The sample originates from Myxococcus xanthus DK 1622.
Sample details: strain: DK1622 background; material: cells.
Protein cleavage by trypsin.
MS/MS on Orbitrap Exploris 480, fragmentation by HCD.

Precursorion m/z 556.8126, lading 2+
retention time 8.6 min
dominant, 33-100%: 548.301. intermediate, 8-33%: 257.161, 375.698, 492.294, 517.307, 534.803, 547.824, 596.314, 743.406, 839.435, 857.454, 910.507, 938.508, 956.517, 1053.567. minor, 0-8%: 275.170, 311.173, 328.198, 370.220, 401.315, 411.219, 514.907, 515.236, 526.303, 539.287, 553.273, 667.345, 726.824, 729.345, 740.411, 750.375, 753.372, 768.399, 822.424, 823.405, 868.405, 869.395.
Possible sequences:
  RVNPEATAVR (confidence 99%)
Modifications: none
Monoisotopic mass: 1111.6098 Da
Error: +0.8 ppm
Explained intensity: 72%
Bond coverage: 8 of 9
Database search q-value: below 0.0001
Organism: Myxococcus xanthus
Residues whose order the peaks leave open: P4-E5
Identified fragments: y2-NH3 (257.161) | int. VNP (311.173) | y3-NH3 (328.198) | b3 (370.220) | b7-H2O 2+ (375.698) | b8-H2O 2+ (411.219) | y5 (517.307) | prec-NH3 2+ (548.301) | b5 (596.314) | b6 (667.345) | y7 (743.406) | b7 (768.399) | b8 (839.435) | y8 (857.454) | a9 (910.507) | b9 (938.508) | y9 (956.517)